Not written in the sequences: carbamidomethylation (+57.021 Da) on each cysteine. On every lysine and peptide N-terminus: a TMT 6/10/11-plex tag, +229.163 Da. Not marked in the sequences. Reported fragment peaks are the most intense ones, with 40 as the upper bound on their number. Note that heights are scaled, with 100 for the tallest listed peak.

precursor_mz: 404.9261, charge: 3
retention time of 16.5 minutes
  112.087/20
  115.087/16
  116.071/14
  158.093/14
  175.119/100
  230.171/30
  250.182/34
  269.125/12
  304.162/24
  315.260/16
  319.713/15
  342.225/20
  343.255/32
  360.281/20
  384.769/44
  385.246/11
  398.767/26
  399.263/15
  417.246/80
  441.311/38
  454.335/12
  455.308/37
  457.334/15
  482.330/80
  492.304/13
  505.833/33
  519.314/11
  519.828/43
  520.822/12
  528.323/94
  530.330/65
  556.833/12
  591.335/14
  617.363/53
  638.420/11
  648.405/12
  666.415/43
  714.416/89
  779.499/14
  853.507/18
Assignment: IRPSLLER - very high, 99%
PTMs: only the fixed ones | Molecular formula: C51[13C]4H98N15[15N]O14 | Share of listed intensity explained: 65% | Cleavages seen: 7 of 7 | Source protein: AP-1 complex subunit gamma (CHLRE_16g676650v5, A0A2K3CVC5) | Neutral mass: 1211.756 Da
Matched peaks: 112.087: R-NH3 immonium | 158.093: y1-NH3 | 175.119: y1 | 230.171: cleaved tag | 250.182: b2++ | 304.162: y2 | 315.260: a1 | 342.225: b4++ | 343.255: b1 | 398.767: b5++ | 417.246: y3 | 455.308: b6++ | 482.330: b2-NH3 | 519.828: b7++ | 530.330: y4 | 617.363: y5 | 666.415: b4-NH3 | 714.416: y6 | 779.499: b5-NH3

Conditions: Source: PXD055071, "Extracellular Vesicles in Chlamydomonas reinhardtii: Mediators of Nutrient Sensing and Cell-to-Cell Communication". Sample: Chlamydomonas reinhardtii. The sample: material: extracellular vesicles from culture medium. Enzymatic digestion was performed using trypsin. Data were collected with HCD fragmentation on Orbitrap Fusion.